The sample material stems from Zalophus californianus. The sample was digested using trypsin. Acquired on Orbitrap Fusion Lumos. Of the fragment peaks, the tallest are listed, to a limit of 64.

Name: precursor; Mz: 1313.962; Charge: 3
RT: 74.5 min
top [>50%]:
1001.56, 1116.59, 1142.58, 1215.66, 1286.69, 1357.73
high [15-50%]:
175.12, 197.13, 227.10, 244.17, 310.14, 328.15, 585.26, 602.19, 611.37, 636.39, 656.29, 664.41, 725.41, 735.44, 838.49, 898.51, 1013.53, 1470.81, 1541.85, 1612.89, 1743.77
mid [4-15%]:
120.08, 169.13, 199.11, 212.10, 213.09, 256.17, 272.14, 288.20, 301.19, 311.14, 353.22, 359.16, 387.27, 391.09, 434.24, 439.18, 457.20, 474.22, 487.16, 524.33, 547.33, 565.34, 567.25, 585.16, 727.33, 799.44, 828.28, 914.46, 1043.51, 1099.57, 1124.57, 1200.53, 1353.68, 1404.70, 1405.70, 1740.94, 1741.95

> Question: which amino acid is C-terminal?
Arginine (R).

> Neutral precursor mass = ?
The m/z less the proton mass (1.00728), all multiplied by 3, is 3938.864 Da.

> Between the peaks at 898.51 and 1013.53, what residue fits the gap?
They sit 115.02 apart, and that matches aspartate (D) (residue mass 115.03).

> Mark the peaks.
175.12,y(1) +R
288.20,y(2) +L
387.27,y(3) +V
524.33,y(4) +H
611.37,y(5) +S
725.41,y(6) +N
838.49,y(7) +I
1001.56,y(8) +Y
1116.59,y(9) +D
1215.66,y(10) +V
1286.69,y(11) +A
1357.73,y(12) +A
1470.81,y(13) +L
1541.85,y(14) +A
1612.89,y(15) +A
1740.94,y(16) +Q
197.13,b(2) +VP
353.22,b(4) +VG
664.41,b(7) +PTL
735.44,b(8) +A
898.51,b(9) +Y
1013.53,b(10) +D
1142.58,b(11) +E
1353.68,b(13) +PN
1743.77,b(16) +C[Carbamidomethyl]DD
1099.57,y(9)-17
1124.57,b(11)-18
169.13,a(2)
199.11,int PT
212.10,int PN
213.09,int DP
227.10,int EP
256.17,int AAL
310.14,int PET-18
328.15,int PET
359.16,int TEQ
391.09,int C[Carbamidomethyl]DD
457.20,int PETE
487.16,int PNC[Carbamidomethyl]D
565.34,int PVGPTL
585.26,int PETEQ
602.19,int PNC[Carbamidomethyl]DD
656.29,int PETEQA
1741.95,y(16) isotope

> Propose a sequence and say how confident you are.
VPVGPTLAYDEPNC[Carbamidomethyl]DDPETEQAALAAVDYINSHVLR 0.99

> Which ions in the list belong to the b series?
b2, b4, b7, b8, b9, b10, b11, b13 and b16.

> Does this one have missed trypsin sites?
No missed sites.

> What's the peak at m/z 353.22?
The ion b(4) gives the peak at m/z 353.22; it corresponds to the first 4 residues (VPVG), charge 1+.